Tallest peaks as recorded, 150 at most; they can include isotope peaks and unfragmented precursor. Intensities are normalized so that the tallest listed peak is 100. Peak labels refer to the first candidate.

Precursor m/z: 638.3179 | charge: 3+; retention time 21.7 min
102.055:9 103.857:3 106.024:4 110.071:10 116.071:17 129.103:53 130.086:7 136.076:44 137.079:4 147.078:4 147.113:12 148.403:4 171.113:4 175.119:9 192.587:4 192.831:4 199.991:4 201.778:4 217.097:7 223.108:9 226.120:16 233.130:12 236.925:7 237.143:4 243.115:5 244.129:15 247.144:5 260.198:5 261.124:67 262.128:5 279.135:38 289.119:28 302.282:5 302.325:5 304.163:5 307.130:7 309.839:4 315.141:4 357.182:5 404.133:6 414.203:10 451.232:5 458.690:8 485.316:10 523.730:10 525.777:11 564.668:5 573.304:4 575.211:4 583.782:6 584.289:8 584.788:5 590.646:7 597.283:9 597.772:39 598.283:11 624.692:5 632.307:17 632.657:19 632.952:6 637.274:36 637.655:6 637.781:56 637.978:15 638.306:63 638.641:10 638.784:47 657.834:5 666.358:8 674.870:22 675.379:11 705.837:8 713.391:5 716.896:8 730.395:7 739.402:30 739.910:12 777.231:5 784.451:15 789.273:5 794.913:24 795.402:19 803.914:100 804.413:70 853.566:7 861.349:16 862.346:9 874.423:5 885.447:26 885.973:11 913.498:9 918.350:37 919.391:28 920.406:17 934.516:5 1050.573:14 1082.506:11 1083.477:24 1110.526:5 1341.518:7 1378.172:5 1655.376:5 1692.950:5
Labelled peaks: 147.113 -> y(1) +K, 260.198 -> y(2) +L, 485.316 -> y(4) +PQ, 713.391 -> y(6) +NN, 525.777 -> y(9)²⁺ +HEA, 674.870 -> y(12)²⁺ +GLK, 739.402 -> y(13)²⁺ +E, 803.914 -> y(14)²⁺ +E, 885.447 -> y(15)²⁺ +Y, 307.130 -> b(2) +[+42.0106]-TY, 129.103 -> y(1)-H2O, 130.086 -> y(1)-NH3, 666.358 -> y(12)-NH3²⁺, 730.395 -> y(13)-H2O²⁺, 794.913 -> y(14)-H2O²⁺, 795.402 -> y(14)-NH3²⁺, 289.119 -> b(2)-H2O, 116.071 -> a(1), 279.135 -> a(2), 632.307 -> precursor-H2O³⁺, 632.657 -> precursor-NH3³⁺, 102.055 -> imm. E, 110.071 -> imm. H, 136.076 -> imm. Y, 137.079 -> imm. Y+i, 739.910 -> y(13)²⁺+i, 804.413 -> y(14)²⁺+i
Top candidate: [+42.0106]-TYEEGLKHEANNPQLK (confidence 99%)
Mods: acetylation on the N-terminus | Calculated monoisotopic mass: 1911.9327 Da | Precursor error: -0.4 ppm | Intensity explained: 41% | From protein: Stress-induced-phosphoprotein 1 (STIP1, P31948) | Species: Homo sapiens

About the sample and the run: Source organism: Homo sapiens. Proteolytic enzyme: trypsin. The method of fragmentation was HCD.